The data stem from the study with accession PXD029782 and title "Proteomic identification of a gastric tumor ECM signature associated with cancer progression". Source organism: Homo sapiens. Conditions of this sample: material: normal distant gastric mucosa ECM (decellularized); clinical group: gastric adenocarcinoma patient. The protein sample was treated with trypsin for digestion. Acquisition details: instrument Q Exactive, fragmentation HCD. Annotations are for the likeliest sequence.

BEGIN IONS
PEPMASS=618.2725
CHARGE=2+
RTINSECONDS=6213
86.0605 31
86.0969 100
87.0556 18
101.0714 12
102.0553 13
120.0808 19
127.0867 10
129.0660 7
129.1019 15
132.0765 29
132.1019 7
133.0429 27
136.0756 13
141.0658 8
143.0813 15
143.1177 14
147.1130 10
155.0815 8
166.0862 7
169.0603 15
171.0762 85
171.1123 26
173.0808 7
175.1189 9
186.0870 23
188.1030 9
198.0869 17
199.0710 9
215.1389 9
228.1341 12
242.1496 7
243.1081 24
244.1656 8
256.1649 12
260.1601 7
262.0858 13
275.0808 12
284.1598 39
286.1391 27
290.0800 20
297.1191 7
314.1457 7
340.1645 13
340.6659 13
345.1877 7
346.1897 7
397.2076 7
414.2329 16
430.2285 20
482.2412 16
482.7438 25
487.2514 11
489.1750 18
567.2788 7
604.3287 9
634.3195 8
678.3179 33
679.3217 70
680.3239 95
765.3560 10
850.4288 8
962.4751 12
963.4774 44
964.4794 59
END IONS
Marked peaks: y1 +L at 132.1019; b2 +NC[Carbamidomethyl] at 275.0808; b4 +VD at 489.1750; a1 at 87.0556; Imm-L/I at 86.0969; Imm-E at 102.0553; Imm-C(cam) at 133.0429
Proposed sequence: NC[Carbamidomethyl]VDINEC[Carbamidomethyl]VL
Confidence: speculative, 35%
Close rivals: n/a
Observed mass: 1234.530 Da